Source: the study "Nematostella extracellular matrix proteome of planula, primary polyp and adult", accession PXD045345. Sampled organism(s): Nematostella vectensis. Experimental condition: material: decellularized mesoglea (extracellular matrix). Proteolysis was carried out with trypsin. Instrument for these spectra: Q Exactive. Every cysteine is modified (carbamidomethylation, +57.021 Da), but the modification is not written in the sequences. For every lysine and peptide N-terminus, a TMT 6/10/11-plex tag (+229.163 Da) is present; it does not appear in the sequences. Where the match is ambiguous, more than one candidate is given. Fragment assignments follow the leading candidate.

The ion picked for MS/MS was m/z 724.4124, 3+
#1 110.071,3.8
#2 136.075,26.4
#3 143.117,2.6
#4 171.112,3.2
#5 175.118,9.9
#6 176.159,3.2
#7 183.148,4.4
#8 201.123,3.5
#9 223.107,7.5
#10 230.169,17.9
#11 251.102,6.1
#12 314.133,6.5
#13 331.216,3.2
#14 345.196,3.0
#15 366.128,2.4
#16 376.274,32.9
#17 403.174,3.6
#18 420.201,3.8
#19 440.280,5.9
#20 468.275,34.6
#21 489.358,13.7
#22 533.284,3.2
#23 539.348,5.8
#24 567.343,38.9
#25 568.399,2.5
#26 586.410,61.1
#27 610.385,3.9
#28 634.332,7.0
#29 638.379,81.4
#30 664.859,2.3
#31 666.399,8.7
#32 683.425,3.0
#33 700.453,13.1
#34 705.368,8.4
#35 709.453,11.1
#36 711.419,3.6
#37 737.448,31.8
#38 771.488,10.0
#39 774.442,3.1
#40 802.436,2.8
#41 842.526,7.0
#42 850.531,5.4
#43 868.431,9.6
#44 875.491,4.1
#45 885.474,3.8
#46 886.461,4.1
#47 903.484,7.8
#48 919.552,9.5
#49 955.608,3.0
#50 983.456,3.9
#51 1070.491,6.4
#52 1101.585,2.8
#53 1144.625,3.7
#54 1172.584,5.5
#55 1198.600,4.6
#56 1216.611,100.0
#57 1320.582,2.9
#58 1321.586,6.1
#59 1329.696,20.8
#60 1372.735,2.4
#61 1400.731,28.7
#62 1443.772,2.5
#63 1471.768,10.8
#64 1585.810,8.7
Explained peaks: y1 at 376.274 | y2 at 489.358 | y3 at 586.410 | y4 at 700.453 | y5 at 771.488 | y6 at 842.526 | y7 at 955.608 | b1 at 345.196 | b5 at 802.436 | b6 at 903.484 | b8 at 1101.585 | b9 at 1216.611 | b10 at 1329.696 | b11 at 1400.731 | b12 at 1471.768 | b13 at 1585.810 | y3-H2O at 568.399 | y4-NH3 at 683.425 | b6-H2O at 885.474 | b6-NH3 at 886.461 | b9-H2O at 1198.600 | a5 at 774.442 | a6 at 875.491 | a11 at 1372.735 | a12 at 1443.772 | PTD internal at 314.133 | tag ion at 230.169
Match: DRGPFTPTDIAANPLK (0.99)
Modified residues: only the fixed ones; Monoisotopic mass: 2170.2152 Da; Mass error: +0.1 ppm; Explained intensity: 50%; Backbone bonds with an ion: 11 of 15; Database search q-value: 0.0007; Protein match: Uncharacterized protein (NEMVEDRAFT_v1g207979, A7S7H1); Residues: 229-244; Order taken from the database: R2-F5, P7-T8